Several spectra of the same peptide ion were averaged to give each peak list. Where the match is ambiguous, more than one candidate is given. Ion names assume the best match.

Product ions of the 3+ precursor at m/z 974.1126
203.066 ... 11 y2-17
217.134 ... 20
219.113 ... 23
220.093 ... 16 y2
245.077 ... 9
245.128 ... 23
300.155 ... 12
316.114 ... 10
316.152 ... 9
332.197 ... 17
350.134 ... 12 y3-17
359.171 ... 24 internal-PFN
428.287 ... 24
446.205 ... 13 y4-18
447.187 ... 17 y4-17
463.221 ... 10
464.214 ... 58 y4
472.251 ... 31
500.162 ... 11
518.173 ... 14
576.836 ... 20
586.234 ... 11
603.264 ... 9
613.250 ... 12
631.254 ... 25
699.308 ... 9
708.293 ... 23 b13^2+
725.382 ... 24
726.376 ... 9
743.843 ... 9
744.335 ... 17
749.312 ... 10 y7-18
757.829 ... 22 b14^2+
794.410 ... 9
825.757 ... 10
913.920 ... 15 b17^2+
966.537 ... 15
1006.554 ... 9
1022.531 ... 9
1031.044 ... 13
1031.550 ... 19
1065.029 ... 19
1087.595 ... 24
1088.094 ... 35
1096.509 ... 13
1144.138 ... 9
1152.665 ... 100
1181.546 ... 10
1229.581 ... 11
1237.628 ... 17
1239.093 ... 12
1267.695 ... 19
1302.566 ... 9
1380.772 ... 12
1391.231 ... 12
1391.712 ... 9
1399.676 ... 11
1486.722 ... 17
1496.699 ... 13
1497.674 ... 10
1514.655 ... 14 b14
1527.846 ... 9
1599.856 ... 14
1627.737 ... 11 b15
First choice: YATDDNNHEGALNVIQAVLDN[+0.9840]TSPFNS
Match confidence: 0.60
Also possible: nothing close

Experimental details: The biological material was derived from Escherichia coli. Fragmentation was done with HCD.